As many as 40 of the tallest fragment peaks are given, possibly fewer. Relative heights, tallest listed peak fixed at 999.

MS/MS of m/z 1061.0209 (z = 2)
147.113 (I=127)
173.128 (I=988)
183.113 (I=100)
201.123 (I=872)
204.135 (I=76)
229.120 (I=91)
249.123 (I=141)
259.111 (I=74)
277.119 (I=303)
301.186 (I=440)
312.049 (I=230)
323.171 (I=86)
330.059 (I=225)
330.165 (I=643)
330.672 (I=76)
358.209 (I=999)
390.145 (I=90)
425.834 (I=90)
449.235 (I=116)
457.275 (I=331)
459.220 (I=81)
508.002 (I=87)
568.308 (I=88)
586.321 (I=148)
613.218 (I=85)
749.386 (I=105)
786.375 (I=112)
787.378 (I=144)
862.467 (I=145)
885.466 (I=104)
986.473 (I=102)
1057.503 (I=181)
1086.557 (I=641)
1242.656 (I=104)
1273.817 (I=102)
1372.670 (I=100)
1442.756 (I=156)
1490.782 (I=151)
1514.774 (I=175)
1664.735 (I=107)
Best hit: TVEFMAAEGVSHLYEVGPGK (0.99)
Modifications: none
Elemental formula: C95H145N23O30S
Calculated mass: 2120.0248 Da
Error: +1.1 ppm
Matched intensity: 74%
Neutral mass: 2120.027 Da
Residues whose order the peaks leave open: T1-V2, F4-E8, G9-V10, S11-H12
Peak identities:
147.113: y1
173.128: a2
183.113: b2-18
201.123: b2
204.135: y2
229.120: internal VE
249.123: internal EF-28
277.119: internal EF
301.186: y3
330.165: b3
358.209: y4
457.275: y5
459.220: b4-18
568.308: y6-18
586.321: y6
749.386: y7
862.467: y8
1086.557: y10
1242.656: y12
1372.670: b13
1664.735: b15

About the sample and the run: The proteins had been digested by trypsin.